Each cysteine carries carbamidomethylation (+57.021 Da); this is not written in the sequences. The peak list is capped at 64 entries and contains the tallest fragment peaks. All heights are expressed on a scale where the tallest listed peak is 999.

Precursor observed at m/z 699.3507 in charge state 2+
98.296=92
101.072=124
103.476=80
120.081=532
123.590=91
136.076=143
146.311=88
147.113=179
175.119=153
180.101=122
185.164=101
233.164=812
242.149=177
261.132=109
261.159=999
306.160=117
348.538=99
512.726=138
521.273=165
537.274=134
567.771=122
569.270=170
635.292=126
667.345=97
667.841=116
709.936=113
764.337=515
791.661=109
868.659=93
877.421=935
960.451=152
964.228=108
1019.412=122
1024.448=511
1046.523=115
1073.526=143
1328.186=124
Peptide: LFIM[Oxidation]LENSQMR - 99%
Modified residues: oxidation on M4
Elemental formula: C60H100N16O18S2
Error: +1.8 ppm
Protein: Pentraxin-related protein PTX3 (PTX3, P26022)
Position in protein: 59-69
Organism: Homo sapiens
Measured neutral mass: 1396.687 Da
Residues whose order the peaks leave open: L1-F2, N7-Q9
Fragment assignments:
b2	261.16
y7	877.42
a2	233.16
imm F	120.08
y6	764.34
y8	1024.45
y9++	569.27
b4	521.27
y1	175.12
y8-CH4SO	960.45
y8++	512.73
y9-CH4SO++	537.27
y5	635.29
imm Q	101.07
y2	306.16
prec-CH4SO++ 13C	667.84
prec-CH4SO++	667.35

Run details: Material from Homo sapiens was analysed. The proteins underwent trypsin digestion. Fragmentation by HCD.